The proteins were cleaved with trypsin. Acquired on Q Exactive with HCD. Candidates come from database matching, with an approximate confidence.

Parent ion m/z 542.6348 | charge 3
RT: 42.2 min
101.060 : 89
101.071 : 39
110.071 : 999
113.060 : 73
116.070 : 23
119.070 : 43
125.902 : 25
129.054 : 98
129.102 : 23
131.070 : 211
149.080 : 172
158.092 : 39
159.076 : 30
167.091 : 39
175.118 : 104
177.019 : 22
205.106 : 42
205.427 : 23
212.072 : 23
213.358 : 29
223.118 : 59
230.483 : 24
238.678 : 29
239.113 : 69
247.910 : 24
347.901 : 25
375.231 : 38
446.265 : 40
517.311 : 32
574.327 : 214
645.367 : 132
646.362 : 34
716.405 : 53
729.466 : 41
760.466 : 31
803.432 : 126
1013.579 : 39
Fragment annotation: {"175.12": "y(1)", "375.23": "y(3)", "446.27": "y(4)", "517.31": "y(5)", "574.33": "y(6)", "645.37": "y(7)", "716.41": "y(8)", "803.43": "y(9)", "1013.58": "y(11)", "239.11": "b(2)", "158.09": "y(1)-NH3", "159.08": "int SA", "110.07": "Imm-H"}
Ranked matches:
1. HTARFPISAAGAASLR, probability 99%
Formula: C71H116N24O20
Precursor error: +1.7 ppm
Cleavages seen: 10 of 15
Order not shown by the fragments: H1-T2, A3-F5, P6-I7, S14-L15